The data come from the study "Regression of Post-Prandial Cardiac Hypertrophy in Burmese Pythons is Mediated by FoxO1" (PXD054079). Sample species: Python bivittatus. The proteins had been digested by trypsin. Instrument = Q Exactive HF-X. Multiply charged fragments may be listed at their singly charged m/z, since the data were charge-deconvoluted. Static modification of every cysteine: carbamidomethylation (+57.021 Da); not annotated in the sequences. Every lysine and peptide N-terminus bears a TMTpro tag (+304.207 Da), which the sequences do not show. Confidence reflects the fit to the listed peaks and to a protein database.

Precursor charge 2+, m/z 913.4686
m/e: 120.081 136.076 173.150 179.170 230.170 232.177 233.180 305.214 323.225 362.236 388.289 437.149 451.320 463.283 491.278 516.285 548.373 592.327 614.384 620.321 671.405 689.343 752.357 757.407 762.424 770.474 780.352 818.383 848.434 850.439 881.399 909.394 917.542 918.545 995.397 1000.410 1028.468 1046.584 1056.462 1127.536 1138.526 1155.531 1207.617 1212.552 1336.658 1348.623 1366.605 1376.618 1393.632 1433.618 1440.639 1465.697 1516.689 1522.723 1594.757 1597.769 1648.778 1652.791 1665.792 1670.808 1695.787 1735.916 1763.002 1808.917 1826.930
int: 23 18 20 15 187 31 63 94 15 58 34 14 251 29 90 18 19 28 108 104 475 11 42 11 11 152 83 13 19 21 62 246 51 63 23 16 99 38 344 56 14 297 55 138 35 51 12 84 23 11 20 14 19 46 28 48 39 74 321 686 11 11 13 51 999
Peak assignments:
y1: 451.32
y2: 614.38
y3: 671.41
y4: 770.47
y5: 917.54
y6: 1046.58
b1: 362.24
b2: 491.28
b3: 620.32
b4: 780.35
b5: 909.39
b6: 1056.46
b7: 1155.53
b8: 1212.55
a2: 463.28
a3: 592.33
a4: 752.36
a5: 881.40
a6: 1028.47
a7: 1127.54
int. CEF: 437.15
immonium F: 120.08
immonium Y: 136.08
whole tag: 305.21
First choice: GEECEFVGYK
Confidence: 99%
Other contenders: nothing close
Modifications: only the fixed ones
Theoretical neutral mass: 1824.9213 Da